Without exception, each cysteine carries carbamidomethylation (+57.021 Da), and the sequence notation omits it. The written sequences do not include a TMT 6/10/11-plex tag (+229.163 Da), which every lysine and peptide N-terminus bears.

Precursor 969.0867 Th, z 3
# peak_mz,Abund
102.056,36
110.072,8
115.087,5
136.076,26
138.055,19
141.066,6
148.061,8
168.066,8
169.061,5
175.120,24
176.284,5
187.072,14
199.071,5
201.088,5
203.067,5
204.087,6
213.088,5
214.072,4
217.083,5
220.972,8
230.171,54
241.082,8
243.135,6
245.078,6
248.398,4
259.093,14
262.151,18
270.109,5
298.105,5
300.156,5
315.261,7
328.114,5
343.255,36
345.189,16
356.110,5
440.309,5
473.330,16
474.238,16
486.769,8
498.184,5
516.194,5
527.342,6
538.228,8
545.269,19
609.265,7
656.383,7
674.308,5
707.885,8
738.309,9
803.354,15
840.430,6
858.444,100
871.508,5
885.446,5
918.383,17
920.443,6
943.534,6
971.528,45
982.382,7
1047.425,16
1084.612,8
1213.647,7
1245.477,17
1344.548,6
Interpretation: LPSESDLLEGEVT(ph)DEDEEAEM(ox)SR [almost certain, 99%]
Formula: C112[13C]4H187N27[15N]O54PS; Monoisotopic mass: 2904.2310 Da; Precursor mass error: +2.5 ppm; Matched intensity: 62%; Cleavages seen: 14 of 22; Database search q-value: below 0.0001; Source protein: Inactive phospholipase C-like protein 1 (Plcl1, Q3USB7); Precursor neutral mass: 2904.238 Da
Peak identities: b6 = 858.444, cleaved tag = 230.171, b7 = 971.528, imm. E = 102.056, b1 = 343.255, y1 = 175.120, y5-CH4SO = 545.269, y2 = 262.151, y8-CH4SO = 918.383, y3-CH4SO = 345.189, y9-CH4SO = 1047.425, y7-CH4SO = 803.354, y6 = 738.309, b8 = 1084.612, y4 = 538.228, y8 = 982.382, a1 = 315.261, b4 = 656.383, b9 = 1213.647, y5 = 609.265, a7 = 943.534, b6-H2O = 840.430, b3 = 527.342, int(PSESD) = 516.194, b2 = 440.309, int(LEG) = 300.156, y6-CH4SO = 674.308

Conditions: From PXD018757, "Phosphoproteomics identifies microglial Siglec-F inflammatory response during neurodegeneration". Sample origin: Mus musculus. Phosphoproteomics of mouse models of neurodegeneration (CK-p25, 5XFAD, Tau P301S) in hippocampus and cortex, compared with wild-type or control mice. TMT-multiplexed peptides were enriched for phosphotyrosine, MAPK/CDK substrate motifs or global phosphopeptides. The sample: method: TMT labelled, phosphopeptide enrichment, LC-MS/MS. The peptides result from digestion with trypsin. The method of fragmentation was HCD.